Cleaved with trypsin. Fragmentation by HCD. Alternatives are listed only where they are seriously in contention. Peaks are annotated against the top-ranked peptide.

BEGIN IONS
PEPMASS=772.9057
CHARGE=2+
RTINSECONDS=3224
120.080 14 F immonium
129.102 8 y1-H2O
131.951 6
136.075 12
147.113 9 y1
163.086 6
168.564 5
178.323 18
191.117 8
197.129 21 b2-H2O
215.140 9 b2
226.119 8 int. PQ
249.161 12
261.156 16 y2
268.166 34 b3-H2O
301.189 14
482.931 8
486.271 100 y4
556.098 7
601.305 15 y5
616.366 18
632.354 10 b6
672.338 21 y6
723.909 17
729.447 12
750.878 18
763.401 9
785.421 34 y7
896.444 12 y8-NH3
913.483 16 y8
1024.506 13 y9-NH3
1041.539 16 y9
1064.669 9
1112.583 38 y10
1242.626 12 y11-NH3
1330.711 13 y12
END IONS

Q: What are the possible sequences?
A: LTAFAQQLADPQNK (99%)